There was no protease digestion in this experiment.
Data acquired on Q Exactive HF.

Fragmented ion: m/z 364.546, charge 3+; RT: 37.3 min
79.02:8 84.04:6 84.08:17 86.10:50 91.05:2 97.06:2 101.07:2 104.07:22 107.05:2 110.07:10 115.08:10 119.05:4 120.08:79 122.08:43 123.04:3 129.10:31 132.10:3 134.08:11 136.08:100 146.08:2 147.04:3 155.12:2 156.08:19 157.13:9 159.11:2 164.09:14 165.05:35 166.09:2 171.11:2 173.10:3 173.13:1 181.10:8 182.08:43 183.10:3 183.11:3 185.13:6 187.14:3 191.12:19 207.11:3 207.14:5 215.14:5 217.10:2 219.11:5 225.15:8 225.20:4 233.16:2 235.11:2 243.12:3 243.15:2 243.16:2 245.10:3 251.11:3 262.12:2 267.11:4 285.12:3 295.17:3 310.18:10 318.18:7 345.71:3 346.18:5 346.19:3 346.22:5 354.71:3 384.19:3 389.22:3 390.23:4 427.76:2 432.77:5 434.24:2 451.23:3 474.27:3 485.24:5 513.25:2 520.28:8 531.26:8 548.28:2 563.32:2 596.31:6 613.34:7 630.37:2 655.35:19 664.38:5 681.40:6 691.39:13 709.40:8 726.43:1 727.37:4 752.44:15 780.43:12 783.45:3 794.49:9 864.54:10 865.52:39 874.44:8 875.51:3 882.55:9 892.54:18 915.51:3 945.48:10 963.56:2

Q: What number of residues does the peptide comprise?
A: Its length is 9 residues.

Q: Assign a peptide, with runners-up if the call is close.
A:
- QAREKLALY | 99%

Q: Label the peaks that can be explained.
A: 182.08 is y1 | 295.17 is y2 | 963.56 is y8 | 613.34 is b5 | 726.43 is b6 | 596.31 is b5-NH3 | 709.40 is b6-NH3 | 354.71 is b6-H2O²⁺ | 780.43 is b7-NH3 | 390.23 is b7-H2O²⁺ | 101.07 is a1 | 84.04 is imm E-H2O | 84.08 is imm K-NH3 | 86.10 is imm L/I | 136.08 is imm Y
Probable co-eluting peptide: FAFNKTVEH (3+, m/z 364.85): 156.08 is y1 | 219.11 is b2 | 285.12 is y2 | 384.19 is y3 | 485.24 is y4 | 727.37 is y6 | 874.44 is y7 | 945.48 is y8